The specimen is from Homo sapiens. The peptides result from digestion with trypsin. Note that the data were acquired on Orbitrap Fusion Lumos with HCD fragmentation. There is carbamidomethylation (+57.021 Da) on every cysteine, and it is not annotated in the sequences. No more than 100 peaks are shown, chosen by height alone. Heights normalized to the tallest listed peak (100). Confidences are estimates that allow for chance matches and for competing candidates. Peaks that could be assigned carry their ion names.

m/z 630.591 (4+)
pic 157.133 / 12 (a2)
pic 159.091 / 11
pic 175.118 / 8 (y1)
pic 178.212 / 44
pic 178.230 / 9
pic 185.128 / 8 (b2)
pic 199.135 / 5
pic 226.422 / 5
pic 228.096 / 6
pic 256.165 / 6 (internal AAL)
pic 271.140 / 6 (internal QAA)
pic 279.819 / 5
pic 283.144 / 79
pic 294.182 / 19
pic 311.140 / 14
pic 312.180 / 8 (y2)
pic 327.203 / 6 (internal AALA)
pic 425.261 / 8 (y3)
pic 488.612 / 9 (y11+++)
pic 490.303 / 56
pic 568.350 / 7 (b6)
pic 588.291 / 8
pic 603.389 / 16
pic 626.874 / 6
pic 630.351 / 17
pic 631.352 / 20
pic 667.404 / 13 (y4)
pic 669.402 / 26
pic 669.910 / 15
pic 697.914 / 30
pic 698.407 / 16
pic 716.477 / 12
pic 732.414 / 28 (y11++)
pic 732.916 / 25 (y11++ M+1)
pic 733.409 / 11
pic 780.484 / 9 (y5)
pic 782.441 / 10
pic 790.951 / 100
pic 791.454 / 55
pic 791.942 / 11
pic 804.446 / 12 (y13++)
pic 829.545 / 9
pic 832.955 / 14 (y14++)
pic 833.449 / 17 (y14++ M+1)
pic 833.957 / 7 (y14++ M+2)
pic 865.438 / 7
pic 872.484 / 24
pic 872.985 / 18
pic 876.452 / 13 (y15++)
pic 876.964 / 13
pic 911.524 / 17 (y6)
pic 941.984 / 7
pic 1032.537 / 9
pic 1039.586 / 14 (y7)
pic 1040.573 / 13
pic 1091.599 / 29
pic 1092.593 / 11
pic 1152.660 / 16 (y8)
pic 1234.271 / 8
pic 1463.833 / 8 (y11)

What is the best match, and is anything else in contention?
1) ALQAALAESGGSPDVLQMLK(+114.04)IHR: 0.99